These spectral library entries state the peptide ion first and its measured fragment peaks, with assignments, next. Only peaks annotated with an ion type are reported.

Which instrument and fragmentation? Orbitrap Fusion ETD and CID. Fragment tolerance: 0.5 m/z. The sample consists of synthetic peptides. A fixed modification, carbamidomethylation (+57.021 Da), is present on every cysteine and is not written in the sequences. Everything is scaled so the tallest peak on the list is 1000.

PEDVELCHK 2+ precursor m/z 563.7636
199.1 / 42 <a2>
227.1 / 74 <b2>
342.1 / 127 <b3>
413.3 / 47 <a4>
441.2 / 75 <b4>
444.2 / 67 <y3>
539.3 / 53 <y4-18>
554.6 / 1000 <prec-18^2+>
557.3 / 111 <y4>
668.4 / 37 <y5-18>
683.4 / 40 <b6>
686.4 / 142 <y5>
687.4 / 39 <y5 isotope>
785.4 / 101 <y6>
882.4 / 37 <y7-18>
900.5 / 246 <y7>
901.4 / 90 <y7 isotope>
980.5 / 93 <b8>
981.5 / 31 <b8 isotope>
1029.5 / 55 <y8>
Match confidence: 0.99

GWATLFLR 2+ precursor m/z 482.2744
175.1 / 39 <y1>
216.1 / 65 <a2>
244.1 / 216 <b2>
288.2 / 45 <y2>
315.1 / 84 <b3>
416.2 / 80 <b4>
418.2 / 19 <y3-17>
435.3 / 232 <y3>
436.2 / 92 <y3 isotope>
454.1 / 82 <y7^2+>
473.5 / 1000 <prec-18^2+>
511.3 / 76 <b5-18>
512.3 / 29 <b5-18 isotope>
529.3 / 129 <b5>
530.2 / 42 <b5 isotope>
548.3 / 77 <y4>
549.4 / 34 <y4 isotope>
649.4 / 213 <y5>
650.4 / 78 <y5 isotope>
676.3 / 44 <b6>
720.5 / 427 <y6>
721.4 / 144 <y6 isotope>
789.5 / 47 <b7>
Match confidence: 0.99

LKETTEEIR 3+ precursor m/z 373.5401
175.1 / 280 <y1>
242.2 / 117 <b2>
287.2 / 335 <b5^2+>
288.2 / 398 <y2>
324.5 / 232 <y5^2+>
351.8 / 606 <b6^2+>
416.4 / 172 <b7^2+>
417.3 / 1000 <y3>
418.3 / 204 <y3 isotope>
439.3 / 195 <y7^2+>
472.2 / 149 <b4>
503.3 / 780 <y8^2+>
546.3 / 616 <y4>
547.3 / 165 <y4 isotope>
555.3 / 73 <b5-18>
573.3 / 132 <b5>
Match confidence: 0.99